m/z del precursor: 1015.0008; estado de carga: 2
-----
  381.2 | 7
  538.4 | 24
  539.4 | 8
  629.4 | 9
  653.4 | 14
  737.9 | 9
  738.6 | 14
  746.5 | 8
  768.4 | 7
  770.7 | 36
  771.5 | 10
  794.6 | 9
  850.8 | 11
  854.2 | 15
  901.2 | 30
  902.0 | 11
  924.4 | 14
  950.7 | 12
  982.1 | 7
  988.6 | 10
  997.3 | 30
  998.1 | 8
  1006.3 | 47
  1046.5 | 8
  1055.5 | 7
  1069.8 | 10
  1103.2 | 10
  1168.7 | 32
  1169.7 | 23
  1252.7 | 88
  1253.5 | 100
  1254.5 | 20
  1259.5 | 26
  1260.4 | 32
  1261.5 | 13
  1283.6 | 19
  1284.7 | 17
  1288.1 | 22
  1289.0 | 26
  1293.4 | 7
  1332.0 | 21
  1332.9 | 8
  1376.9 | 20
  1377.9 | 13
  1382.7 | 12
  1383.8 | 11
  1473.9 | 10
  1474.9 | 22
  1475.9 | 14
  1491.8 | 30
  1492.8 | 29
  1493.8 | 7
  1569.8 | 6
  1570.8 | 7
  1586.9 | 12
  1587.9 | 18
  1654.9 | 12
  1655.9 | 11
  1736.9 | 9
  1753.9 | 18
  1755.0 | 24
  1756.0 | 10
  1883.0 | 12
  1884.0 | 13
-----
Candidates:
* EVTLGFVDLMRDDYVEK	very strong
Mods: none | Calculated mass: 2027.9874 Da | Precursor error: -0.2 ppm | Matched intensity: 45% | Cleavages seen: 14 of 16 | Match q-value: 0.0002 | Source protein: Ribulose bisphosphate carboxylase large chain (rbcL, P00877) | Protein positions: 340-356 | Organism: Chlamydomonas reinhardtii | Order taken from the database: G5-F6, E16-K17
Ion assignments: 538.4 = y4; 653.4 = y5; 768.4 = y6; 924.4 = y7; 1055.5 = y8; 1168.7 = y9; 1283.6 = y10; 1382.7 = y11; 1586.9 = y13; 850.8 = y14++; 901.2 = y15++; 950.7 = y16++; 746.5 = b7; 1376.9 = b12; 1491.8 = b13; 1654.9 = b14; 1753.9 = b15; 1569.8 = y13-NH3; 629.4 = b6-H2O; 1473.9 = b13-H2O; 1736.9 = b15-NH3; 1883.0 = b16 or y16-NH3; 1006.3 = precursor-H2O++; 539.4 = y4 M+1; 1169.7 = y9 M+1; 1284.7 = y10 M+1; 1377.9 = b12 M+1; 1383.8 = y11 M+1; 1492.8 = b13 M+1; 1570.8 = y13-NH3 M+1; 1655.9 = b14 M+1; 1755.0 = b15 M+1

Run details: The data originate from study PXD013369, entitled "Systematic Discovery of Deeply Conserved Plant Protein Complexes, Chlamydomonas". The sample under study is from Chlamydomonas reinhardtii. The protease here was trypsin. Fragments were measured at unit resolution, so match them within 0.5 m/z.